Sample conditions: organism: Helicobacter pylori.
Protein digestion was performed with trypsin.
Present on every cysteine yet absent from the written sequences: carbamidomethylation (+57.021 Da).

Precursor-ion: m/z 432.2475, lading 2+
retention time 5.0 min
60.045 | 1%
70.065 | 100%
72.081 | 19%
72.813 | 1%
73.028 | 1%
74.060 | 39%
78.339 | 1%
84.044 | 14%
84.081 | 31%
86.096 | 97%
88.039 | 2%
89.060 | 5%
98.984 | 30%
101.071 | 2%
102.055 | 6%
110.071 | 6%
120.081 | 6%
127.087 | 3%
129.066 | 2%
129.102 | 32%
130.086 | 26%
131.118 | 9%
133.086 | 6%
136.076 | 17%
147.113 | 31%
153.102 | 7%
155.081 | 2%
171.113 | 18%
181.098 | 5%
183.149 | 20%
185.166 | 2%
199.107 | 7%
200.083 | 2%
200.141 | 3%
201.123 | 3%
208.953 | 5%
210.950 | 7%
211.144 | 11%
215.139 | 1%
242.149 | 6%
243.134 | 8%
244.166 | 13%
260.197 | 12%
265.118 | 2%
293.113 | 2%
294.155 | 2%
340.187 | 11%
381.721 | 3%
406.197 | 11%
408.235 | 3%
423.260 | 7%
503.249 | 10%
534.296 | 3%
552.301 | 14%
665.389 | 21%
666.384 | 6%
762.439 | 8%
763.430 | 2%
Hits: {"TPLEYLK": "firm"}
Theoretical neutral mass: 862.4800 Da; Explained intensity: 79%; Cleavages seen: 6 of 6; Precursor neutral mass: 862.480 Da; Stretches of unproven order: none
Fragment matches: 70.065 imm(P), 86.096 imm(L/I), 74.060 a1, 129.102 y1-H2O, 147.113 y1, 84.081 imm(K-NH3), 130.086 y1-NH3, 665.389 y5, 183.149 int PL-CO, 171.113 a2, 136.076 imm(Y), 84.044 imm(E-H2O), 552.301 y4, 260.197 y2, 211.144 int PL, 340.187 int PLE, 406.197 int LEY, 503.249 int PLEY, 762.439 y6, 243.134 int LE, 423.260 y3, 199.107 b2, 666.384 y5+i, 102.055 imm(E), 181.098 b2-H2O, 381.721 y6(2+), 534.296 y4-H2O, 763.430 y6+i, 293.113 int EY, 265.118 int EY-CO, 215.139 int LE-CO